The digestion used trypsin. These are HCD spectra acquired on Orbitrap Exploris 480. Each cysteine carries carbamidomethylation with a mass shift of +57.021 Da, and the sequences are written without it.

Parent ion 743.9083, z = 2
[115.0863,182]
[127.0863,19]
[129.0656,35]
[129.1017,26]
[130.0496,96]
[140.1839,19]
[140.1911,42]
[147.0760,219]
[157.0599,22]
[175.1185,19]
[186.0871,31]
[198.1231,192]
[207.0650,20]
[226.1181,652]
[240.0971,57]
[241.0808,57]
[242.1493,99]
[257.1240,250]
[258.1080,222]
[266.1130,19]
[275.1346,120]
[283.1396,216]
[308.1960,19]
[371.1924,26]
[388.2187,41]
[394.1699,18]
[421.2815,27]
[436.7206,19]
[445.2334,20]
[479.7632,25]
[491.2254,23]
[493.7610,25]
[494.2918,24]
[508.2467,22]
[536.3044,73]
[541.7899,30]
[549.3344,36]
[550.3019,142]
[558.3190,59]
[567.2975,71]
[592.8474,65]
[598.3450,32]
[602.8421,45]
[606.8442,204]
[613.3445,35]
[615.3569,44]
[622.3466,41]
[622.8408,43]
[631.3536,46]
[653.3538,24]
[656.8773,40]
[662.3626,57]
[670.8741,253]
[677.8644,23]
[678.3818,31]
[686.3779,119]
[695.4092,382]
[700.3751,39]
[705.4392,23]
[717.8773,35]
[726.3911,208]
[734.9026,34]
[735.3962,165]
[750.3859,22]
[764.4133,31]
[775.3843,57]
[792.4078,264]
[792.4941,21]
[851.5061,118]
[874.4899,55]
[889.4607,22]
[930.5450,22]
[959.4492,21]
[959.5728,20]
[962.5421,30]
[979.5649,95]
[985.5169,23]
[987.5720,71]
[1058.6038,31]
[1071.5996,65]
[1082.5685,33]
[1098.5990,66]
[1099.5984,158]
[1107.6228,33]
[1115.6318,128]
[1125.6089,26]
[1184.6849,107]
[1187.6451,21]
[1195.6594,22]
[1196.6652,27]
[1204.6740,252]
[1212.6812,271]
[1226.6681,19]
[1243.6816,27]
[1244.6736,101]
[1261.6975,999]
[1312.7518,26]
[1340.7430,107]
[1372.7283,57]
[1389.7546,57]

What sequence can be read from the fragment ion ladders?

The precursor at m/z 743.9083 with charge 2+ has a neutral mass of 1485.802 Da.

The y-ion series, read from the C-terminus, with a start of 19.018 (water plus a proton):
y1 147.0760: +128.0582 = Q
y2 275.1346: +128.0586 = Q
y3 388.2187: +113.0841 = L/I
y ion 695.4092: +307.1905 = a gap that this step does not resolve
y ion 851.5061: +156.0969 = R
y ion 979.5649: +128.0588 = Q
y ion 1107.6228: +128.0579 = Q
y ion 1204.6740: +97.0512 = P
y ion 1261.6975: +57.0235 = G
y ion 1389.7546: +128.0571 = Q
Difference between MH+ and the last y ion: 97.05 = P

Reading the b ions from the N-terminus, with a proton (1.007) as the start:
b2 226.1181: +225.1108 = tentatively P + Q, order unknown
b3 283.1396: +57.0215 = G
b5 508.2467: +225.1071 = tentatively P + Q, order unknown
b7 792.4078: +284.1611 = tentatively Q + R, order unknown
b8 889.4607: +97.0529 = P
b10 1099.5984: +210.1377 = tentatively L/I + P, order unknown
b11 1212.6812: +113.0828 = L/I
b12 1340.7430: +128.0618 = Q
Delta (MH+ - H2O - last b): 128.06 = Q

These singly charged ions give only part of the sequence: PQGPQQRP{210.1377}LQQ. Leu and Ile weigh the same, so both are written L.

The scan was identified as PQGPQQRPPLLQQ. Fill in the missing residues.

- PL: calculated 210.137, observed 210.1377
The peptide's calculated mass is 1485.805 Da.

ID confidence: firm
Ions assigned:
- y1-H2O, 129.0656
- y1-NH3, 130.0496
- y1, 147.0760
- QG internal, 186.0871
- a2, 198.1231
- b2, 226.1181
- LQ internal, 242.1493
- y2-H2O, 257.1240
- y2-NH3, 258.1080
- b3-NH3, 266.1130
- y2, 275.1346
- b3, 283.1396
- PPL internal, 308.1960
- y3-NH3, 371.1924
- y3, 388.2187
- PPLL internal, 421.2815
- b8-NH3++, 436.7206
- b8++, 445.2334
- b5-NH3, 491.2254
- b9++, 493.7610
- b5, 508.2467
- b10-NH3++, 541.7899
- PPLLQ internal, 549.3344
- b10++, 550.3019
- y10++, 602.8421
- b11++, 606.8442
- y11-NH3++, 622.8408
- y11++, 631.3536
- b12-NH3++, 662.3626
- b12++, 670.8741
- y6-NH3, 678.3818
- y6, 695.4092
- p-H2O++, 734.9026
- p-NH3++, 735.3962
- a7, 764.4133
- b7-NH3, 775.3843
- b7, 792.4078
- y7, 851.5061
- b8, 889.4607
- y8-NH3, 962.5421
- y8, 979.5649
- a10, 1071.5996
- b10-NH3, 1082.5685
- b10, 1099.5984
- y9, 1107.6228
- a11, 1184.6849
- y10-NH3, 1187.6451
- b11-NH3, 1195.6594
- b11-NH3 M+1, 1196.6652
- y10, 1204.6740
- b11, 1212.6812
- y11-NH3, 1244.6736
- y11, 1261.6975
- a12, 1312.7518
- b12, 1340.7430
- y12-NH3, 1372.7283
- y12, 1389.7546